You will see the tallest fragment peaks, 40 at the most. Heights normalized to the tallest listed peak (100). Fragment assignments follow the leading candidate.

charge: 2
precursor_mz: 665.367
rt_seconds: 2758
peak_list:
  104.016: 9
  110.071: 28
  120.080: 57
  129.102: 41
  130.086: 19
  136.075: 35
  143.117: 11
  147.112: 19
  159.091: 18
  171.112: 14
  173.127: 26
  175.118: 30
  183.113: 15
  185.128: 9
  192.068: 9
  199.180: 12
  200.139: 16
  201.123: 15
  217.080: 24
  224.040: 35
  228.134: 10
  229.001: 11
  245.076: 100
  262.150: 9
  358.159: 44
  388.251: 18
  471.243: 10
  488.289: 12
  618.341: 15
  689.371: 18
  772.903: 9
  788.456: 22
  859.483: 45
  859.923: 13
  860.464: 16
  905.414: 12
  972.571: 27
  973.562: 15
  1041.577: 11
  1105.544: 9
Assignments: 147.112 [y1 +K]; 388.251 [y4 +GLA]; 618.341 [y6 +TE]; 689.371 [y7 +A]; 788.456 [y8 +V]; 859.483 [y9 +A]; 972.571 [y10 +I]; 245.076 [b2 +DE]; 358.159 [b3 +I]; 471.243 [b4 +I]; 129.102 [y1-H2O]; 130.086 [y1-NH3]; 200.139 [y2-H2O]; 201.123 [y2-NH3]; 217.080 [a2]; 143.117 [int AV-CO]; 171.112 [int AV]; 185.128 [int IA]
Candidate sequences:
- DEIIAVATEGLAK	99%
Mods: none
Molecular formula: C58H100N14O21
Matched intensity: 54%
Order not shown by the fragments: D1-E2, T8-E9, G10-A12

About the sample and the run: Digestion enzyme: trypsin. Instrument for these spectra: Q Exactive HF.